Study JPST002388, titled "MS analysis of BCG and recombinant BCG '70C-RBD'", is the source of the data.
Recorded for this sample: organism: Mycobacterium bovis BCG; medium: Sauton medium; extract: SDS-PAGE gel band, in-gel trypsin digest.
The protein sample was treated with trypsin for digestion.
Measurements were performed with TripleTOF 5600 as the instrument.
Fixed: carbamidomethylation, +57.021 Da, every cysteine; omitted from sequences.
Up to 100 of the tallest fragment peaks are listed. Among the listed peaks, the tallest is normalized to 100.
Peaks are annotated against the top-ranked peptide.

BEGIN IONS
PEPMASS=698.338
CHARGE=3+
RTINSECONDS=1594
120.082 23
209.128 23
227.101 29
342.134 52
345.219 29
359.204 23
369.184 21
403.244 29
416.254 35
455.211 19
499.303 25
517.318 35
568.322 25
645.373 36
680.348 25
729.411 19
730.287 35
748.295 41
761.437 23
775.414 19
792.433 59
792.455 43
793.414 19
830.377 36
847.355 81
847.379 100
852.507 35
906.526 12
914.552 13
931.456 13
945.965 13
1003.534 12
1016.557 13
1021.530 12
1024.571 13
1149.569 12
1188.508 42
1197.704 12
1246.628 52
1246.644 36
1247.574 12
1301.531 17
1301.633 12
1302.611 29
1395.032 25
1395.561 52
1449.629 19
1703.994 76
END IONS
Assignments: 345.219 = y3, 416.254 = y4, 517.318 = y5, 645.373 = y6, 792.433 = y7, 1149.569 = y10, 1246.644 = y11, 748.295 = b6, 847.355 = b7, 1188.508 = b10, 499.303 = y5-H2O, 775.414 = y7-NH3, 1003.534 = y9-NH3, 730.287 = b6-H2O, 455.211 = internal PEDI, 120.082 = immonium F
Best candidate: TPM[+15.9949]TDWVPEDIFQTALGR
Conf.: 99%
Formula: C93H141N23O30S
Calculated mass: 2091.9935 Da
Explained intensity: 38%
Bonds covered: 9 of 17
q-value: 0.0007
Observed mass: 2091.992 Da
Order not shown by the fragments: T1-W6, E9-D10, L16-R18